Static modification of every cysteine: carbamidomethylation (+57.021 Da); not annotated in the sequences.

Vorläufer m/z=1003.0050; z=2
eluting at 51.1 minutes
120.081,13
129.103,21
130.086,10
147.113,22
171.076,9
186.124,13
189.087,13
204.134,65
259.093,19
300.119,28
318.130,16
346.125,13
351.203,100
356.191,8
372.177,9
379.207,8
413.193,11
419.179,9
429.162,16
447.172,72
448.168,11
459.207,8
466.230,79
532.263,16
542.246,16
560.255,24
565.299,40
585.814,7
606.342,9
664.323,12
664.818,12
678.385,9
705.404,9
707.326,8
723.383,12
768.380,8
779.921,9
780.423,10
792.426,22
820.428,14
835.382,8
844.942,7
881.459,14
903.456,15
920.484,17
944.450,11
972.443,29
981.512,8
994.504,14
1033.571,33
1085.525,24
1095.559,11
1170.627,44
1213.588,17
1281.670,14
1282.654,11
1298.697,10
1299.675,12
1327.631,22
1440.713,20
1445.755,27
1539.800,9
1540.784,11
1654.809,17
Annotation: imm(F) 120.08, y(1)-H2O 129.10, y(1)-NH3 130.09, y(1) 147.11, b(2)-H2O 171.08, y(2)-H2O 186.12, b(2) 189.09, y(2) 204.13, int(EE) 259.09, b(3)-H2O 300.12, b(3) 318.13, int(SEE) 346.13, y(3) 351.20, int(LQN) 356.19, int(EEI) 372.18, int(QHL) 379.21, int(FQH) 413.19, a(4) 419.18, b(4)-H2O 429.16, b(4) 447.17, int(SEEI) 459.21, y(4) 466.23, a(5) 532.26, b(5)-H2O 542.25, b(5) 560.26, y(5) 565.30, y(10)++ 585.81, b(11)++ 664.32, y(6) 678.39, b(6) 707.33, y(12)++ 723.38, y(13)++ 779.92, y(13)++ 13C 780.42, y(7) 792.43, b(7) 835.38, y(8)-NH3 903.46, y(8) 920.48, a(8) 944.45, b(8) 972.44, y(9) 1033.57, b(9) 1085.53, y(10) 1170.63, b(10) 1213.59, y(11)-NH3 1281.67, y(11) 1298.70, b(11) 1327.63, b(12) 1440.71, y(12) 1445.76, b(14) 1654.81
Candidate: TSEEIFQHLQNIVDFGK - almost certain, 99%
Mods: none | Chemical formula: C90H137N23O29 | Calculated monoisotopic mass: 2003.9953 Da | Precursor mass error: +0.1 ppm | Share of listed intensity explained: 87% | Backbone bonds with an ion: 15 of 16 | Order not shown by the fragments: T1-S2

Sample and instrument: Sample details: run type: standard. Peptides were fragmented with HCD. These are synthetic peptides, not a digest.